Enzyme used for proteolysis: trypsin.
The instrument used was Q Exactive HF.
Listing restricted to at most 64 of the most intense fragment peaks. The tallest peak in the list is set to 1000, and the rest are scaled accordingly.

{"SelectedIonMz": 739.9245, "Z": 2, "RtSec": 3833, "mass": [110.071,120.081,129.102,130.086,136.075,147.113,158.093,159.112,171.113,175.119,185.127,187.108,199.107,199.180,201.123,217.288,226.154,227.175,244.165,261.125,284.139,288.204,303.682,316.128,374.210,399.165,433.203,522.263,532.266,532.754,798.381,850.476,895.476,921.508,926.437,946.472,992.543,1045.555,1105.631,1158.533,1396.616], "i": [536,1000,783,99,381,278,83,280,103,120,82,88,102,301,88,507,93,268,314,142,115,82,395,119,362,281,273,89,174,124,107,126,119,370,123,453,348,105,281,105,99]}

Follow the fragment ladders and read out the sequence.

Precursor neutral mass is 1477.834 Da (m/z 739.9245, charge state 2+).

y-ion series, C-terminus onward, starting at 19.018 (water plus a proton):
y1 147.113: +128.095 = K
y2 244.165: +97.052 = P
y ion 850.476: +606.311 = residues left unassigned
y ion 921.508: +71.032 = A
y ion 992.543: +71.035 = A
y ion 1105.631: +113.088 = L/I
How far from the last y ion to MH+? 373.21 = residues left unassigned

b ions, from the N-terminus, starting at a proton (1.007):
b2 227.175: +226.168 = perhaps L/I + L/I
b3 374.210: +147.035 = M(+15.99)
b ion 895.476: +521.266 = residues left unassigned

Between the cleavages of b 895.476 and y 850.476, by the precursor mass: 266.10 = a gap, perhaps E + H
Between the cleavages of b 895.476 and y 244.165, by the precursor mass: 340.21 = residues left unassigned

Reading, N- to C-terminus: {226.168}M(ox)LAA{266.10}{340.21}PK (unresolved stretches are given as masses). Leu and Ile weigh the same, so both are written L.

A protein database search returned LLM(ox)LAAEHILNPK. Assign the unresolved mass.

226.168 Da is LL, whose residues add up to 226.168.
266.10 Da is EH, whose residues add up to 266.102.
340.21 Da is ILN, whose residues add up to 340.211.
Its calculated mass is 1477.833 Da, and the precursor gives 1477.834.

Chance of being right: 99%
Peak labels: {"imm(H)": 110.071, "y1-H2O": 129.102, "y1-NH3": 130.086, "y1": 147.113, "a2": 199.180, "y2-H2O": 226.154, "b2": 227.175, "y2": 244.165, "b3": 374.210, "y7": 850.476, "b8": 895.476, "y8": 921.508, "y9": 992.543, "y10": 1105.631}